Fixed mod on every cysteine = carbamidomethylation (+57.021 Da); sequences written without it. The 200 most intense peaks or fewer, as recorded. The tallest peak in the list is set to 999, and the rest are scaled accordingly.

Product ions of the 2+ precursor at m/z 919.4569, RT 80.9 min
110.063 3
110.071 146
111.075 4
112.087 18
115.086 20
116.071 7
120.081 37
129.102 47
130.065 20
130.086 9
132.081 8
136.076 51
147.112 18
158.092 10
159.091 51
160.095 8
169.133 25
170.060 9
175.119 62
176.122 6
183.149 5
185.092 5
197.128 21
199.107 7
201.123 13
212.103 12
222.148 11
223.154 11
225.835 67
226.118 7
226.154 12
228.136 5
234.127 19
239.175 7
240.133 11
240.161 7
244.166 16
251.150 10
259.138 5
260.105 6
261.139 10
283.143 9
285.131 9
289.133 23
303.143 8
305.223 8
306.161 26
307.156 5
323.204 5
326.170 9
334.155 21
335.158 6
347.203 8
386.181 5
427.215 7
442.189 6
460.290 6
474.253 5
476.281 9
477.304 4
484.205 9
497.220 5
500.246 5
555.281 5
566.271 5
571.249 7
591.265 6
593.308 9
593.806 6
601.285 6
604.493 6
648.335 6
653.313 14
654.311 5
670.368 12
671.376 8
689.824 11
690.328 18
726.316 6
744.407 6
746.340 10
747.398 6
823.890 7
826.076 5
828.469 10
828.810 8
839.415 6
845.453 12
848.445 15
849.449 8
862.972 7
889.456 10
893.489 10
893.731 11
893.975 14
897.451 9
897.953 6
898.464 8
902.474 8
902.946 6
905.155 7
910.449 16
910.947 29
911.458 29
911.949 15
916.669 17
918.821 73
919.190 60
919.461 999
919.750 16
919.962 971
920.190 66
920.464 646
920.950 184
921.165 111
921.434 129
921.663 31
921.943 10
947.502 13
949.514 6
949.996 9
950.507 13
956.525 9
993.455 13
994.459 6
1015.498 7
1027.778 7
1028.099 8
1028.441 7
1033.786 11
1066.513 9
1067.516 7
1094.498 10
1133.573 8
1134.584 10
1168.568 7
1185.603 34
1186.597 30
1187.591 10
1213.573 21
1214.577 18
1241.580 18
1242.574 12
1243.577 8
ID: WFYRPNETFHLATR - 0.99
Modified residues: none
Calculated monoisotopic mass: 1836.9060 Da
Measured neutral mass: 1836.899 Da
Cleavage: one end was not made by the enzyme
Peaks accounted for: 919.461 is precursor++, 919.962 is precursor++ M+1, 920.464 is precursor++ M+2, 110.071 is imm H, 175.119 is y1, 159.091 is imm W, 136.076 is imm Y, 120.081 is imm F, 1185.603 is y10, 1186.597 is y10 M+1, 910.947 is precursor-NH3++, 306.161 is a2, 1213.573 is a9, 334.155 is b2, 690.328 is b10++ M+1, 112.087 is imm R-NH3, 1241.580 is b9, 1214.577 is a9 M+1, 910.449 is precursor-H2O++, 653.313 is b4, 993.455 is b7, 845.453 is y7, 1242.574 is b9 M+1, 689.824 is b10++, 158.092 is y1-NH3, 1187.591 is y10 M+2, 1094.498 is b8, 593.308 is y10++, 1066.513 is a8, 347.203 is y3, 1243.577 is b9 M+2, 160.095 is imm W M+1, 1067.516 is a8 M+1, 823.890 is b13-NH3++, 1168.568 is y10-NH3, 176.122 is y1 M+1, 726.316 is PNETFH internal, 744.407 is y6, 460.290 is y4, 593.806 is y10++ M+1, 335.158 is b2 M+1, 442.189 is PNET internal, 994.459 is b7 M+1, 654.311 is b4 M+1, 259.138 is y2-NH3, 497.220 is b3, 386.181 is TFH internal, 111.075 is imm H M+1

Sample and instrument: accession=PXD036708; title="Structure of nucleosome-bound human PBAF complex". The material is from Homo sapiens. Experimental condition: strain: Expi293F; material: purified recombinant PBAF complex bound to acetylated nucleosome; treatment: DSS cross-linking with ADP-BeF3. Digestion protease: trypsin. Precursors were fragmented using HCD; instrument: Q Exactive.